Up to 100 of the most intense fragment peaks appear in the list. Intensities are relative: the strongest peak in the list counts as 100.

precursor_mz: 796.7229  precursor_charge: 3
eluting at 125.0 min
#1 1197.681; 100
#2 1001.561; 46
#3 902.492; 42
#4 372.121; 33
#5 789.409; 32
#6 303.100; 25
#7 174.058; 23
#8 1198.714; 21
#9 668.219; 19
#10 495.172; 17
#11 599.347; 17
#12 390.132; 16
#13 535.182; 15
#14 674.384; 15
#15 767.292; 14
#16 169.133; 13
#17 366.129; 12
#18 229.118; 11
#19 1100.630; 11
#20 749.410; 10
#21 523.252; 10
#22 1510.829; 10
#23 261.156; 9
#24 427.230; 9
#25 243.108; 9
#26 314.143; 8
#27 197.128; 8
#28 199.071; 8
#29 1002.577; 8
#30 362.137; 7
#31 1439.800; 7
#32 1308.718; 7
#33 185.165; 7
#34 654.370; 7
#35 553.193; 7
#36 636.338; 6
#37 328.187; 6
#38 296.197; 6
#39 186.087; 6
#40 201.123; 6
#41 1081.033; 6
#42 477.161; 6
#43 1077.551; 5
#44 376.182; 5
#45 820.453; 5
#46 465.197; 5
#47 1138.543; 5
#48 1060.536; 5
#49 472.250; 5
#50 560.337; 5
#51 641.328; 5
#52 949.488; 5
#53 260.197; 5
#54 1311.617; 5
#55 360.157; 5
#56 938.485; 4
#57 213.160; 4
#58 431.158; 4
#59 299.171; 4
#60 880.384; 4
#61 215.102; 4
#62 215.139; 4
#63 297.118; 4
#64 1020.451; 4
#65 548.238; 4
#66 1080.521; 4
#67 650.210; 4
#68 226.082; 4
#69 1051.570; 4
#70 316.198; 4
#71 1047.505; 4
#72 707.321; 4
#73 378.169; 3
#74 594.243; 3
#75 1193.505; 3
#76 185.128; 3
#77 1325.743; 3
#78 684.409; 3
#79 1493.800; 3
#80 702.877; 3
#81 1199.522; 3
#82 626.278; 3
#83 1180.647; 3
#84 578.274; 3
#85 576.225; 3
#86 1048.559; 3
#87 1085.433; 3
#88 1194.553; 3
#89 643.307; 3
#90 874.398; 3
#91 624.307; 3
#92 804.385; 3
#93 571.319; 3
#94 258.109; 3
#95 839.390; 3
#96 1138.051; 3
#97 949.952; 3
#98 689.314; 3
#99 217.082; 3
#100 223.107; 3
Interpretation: IDMLECDHQLIQEALIFDNK
Confidence in the match: highly likely, 90%
Modifications: none | Calculated monoisotopic mass: 2387.1501 Da | Precursor mass error: -1.4 ppm | Cleavages seen: 12 of 19 | Precursor neutral mass: 2387.147 Da | Stretches of unproven order: L4-Q9, N19-K20
Annotated peaks: [(229.118, "b2"), (749.410, "y6"), (523.252, "y4"), (261.156, "y2"), (636.338, "y5"), (201.123, "a2"), (1077.551, "y9"), (376.182, "y3"), (820.453, "y7"), (1138.543, "y19^2 isotope"), (1060.536, "y9-NH3"), (949.488, "y8"), (1311.617, "b11"), (360.157, "b3"), (1080.521, "y18^2"), (1085.433, "b9"), (1138.051, "y19^2"), (949.952, "y16-NH3^2")]

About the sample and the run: Sample from Cricetulus griseus. Recorded for this sample: strain: CHO-K1 (monoclonal antibody producing); material: cells; medium: SFM-II; treatment: 37 °C (no shift). The digestion used trypsin. Which instrument and fragmentation? Orbitrap Eclipse and HCD.